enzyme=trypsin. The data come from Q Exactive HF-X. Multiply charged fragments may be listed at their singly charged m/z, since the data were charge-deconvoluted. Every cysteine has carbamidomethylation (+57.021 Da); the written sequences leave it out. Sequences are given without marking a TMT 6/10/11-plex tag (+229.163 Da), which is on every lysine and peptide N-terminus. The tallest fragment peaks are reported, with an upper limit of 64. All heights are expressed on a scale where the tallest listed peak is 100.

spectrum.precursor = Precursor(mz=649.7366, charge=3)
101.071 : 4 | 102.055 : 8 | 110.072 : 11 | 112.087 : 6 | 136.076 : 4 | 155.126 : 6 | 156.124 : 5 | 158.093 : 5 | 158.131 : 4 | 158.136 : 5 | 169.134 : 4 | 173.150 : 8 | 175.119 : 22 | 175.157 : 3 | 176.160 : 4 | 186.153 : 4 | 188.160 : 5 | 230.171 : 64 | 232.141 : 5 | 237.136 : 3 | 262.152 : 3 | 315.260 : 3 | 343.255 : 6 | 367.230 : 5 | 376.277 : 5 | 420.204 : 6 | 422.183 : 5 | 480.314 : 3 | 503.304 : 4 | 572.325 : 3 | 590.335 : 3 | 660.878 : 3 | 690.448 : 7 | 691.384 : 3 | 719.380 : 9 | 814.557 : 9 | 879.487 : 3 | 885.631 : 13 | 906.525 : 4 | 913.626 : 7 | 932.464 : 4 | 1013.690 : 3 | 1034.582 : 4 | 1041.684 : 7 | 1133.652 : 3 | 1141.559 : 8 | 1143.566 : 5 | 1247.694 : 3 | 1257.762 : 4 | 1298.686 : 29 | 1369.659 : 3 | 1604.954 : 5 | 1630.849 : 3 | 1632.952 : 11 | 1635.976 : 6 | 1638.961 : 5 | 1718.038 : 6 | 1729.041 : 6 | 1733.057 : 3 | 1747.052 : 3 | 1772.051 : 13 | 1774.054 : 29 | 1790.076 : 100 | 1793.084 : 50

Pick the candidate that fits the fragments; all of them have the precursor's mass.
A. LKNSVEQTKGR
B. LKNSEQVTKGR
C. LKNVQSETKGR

LKNVQSETKGR, choice C.

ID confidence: confident
Assignments: y1 = 175.12, y2 = 232.14, y4 = 690.45, y6 = 906.53, y7 = 1034.58, y8 = 1133.65, y9 = 1247.69, y10 = 1604.95, b1 = 343.26, b3 = 814.56, b4 = 913.63, b5 = 1041.68, b7 = 1257.76, y1-NH3 = 158.09, a1 = 315.26, a4 = 885.63, a5 = 1013.69, imm Q = 101.07, imm E = 102.06, imm R-NH3 = 112.09, intact tag = 230.17